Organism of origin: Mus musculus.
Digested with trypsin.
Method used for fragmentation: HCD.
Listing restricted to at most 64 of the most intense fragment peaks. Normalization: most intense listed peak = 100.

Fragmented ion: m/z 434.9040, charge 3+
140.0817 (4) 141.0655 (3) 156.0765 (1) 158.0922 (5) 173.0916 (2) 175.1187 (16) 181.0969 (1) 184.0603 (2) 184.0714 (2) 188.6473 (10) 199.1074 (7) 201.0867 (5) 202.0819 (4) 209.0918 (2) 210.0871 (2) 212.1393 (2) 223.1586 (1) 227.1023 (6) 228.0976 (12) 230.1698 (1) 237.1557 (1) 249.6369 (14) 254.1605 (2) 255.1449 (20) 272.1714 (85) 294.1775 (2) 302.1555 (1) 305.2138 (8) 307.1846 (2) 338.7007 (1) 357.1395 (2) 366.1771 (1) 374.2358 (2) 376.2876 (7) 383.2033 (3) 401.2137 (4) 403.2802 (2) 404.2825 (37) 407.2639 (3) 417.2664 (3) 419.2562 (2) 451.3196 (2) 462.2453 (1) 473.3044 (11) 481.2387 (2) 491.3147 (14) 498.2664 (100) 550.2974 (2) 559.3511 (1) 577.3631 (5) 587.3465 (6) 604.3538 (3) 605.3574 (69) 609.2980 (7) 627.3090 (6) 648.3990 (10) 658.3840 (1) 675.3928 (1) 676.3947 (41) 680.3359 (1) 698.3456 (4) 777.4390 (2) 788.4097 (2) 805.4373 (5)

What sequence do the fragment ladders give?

In neutral form, the 3+ precursor at m/z 434.9040 has a mass of 1301.690 Da.

y series from the C-terminal end, starting value H2O + H+ (19.018):
y1 175.1187: +156.1009 = R
y2 272.1714: +97.0527 = P
y3 401.2137: +129.0423 = E
y4 498.2664: +97.0527 = P
y5 627.3090: +129.0426 = E
y6 698.3456: +71.0366 = A
From: last y ion; to: whole peptide (MH+); difference: 604.35 = unidentified residues

Beginning at a proton (1.007), read the b ions from the N-terminus:
b1 404.2825: +403.2752 = V with the terminal +304.21
b2 491.3147: +87.0322 = S
b3 605.3574: +114.0427 = N
b4 676.3947: +71.0373 = A
b5 805.4373: +129.0426 = E

The matched peptide reads [TMTpro]-VSNAEPEPR and has a calculated mass of 1301.690 Da.

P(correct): 0.99
Explained peaks:
y(1)-NH3	158.0922
internal-AE-CO	173.0916
y(1)	175.1187
internal-SN-H2O	184.0714
internal-EP-CO	199.1074
internal-AE	201.0867
internal-SN	202.0819
internal-EP-H2O	209.0918
internal-EP	227.1023
y(4)(2+)	249.6369
y(2)-H2O	254.1605
y(2)-NH3	255.1449
y(2)	272.1714
cleaved tag	305.2138
a(1)	376.2876
y(3)-H2O	383.2033
y(3)	401.2137
b(1)	404.2825
b(2)-H2O	473.3044
y(4)-NH3	481.2387
b(2)	491.3147
y(4)	498.2664
a(3)	577.3631
b(3)-H2O	587.3465
b(3)	605.3574
y(5)-H2O	609.2980
y(5)	627.3090
a(4)	648.3990
b(4)-H2O	658.3840
b(4)	676.3947
y(6)-H2O	680.3359
y(6)	698.3456
a(5)	777.4390
b(5)-NH3	788.4097
b(5)	805.4373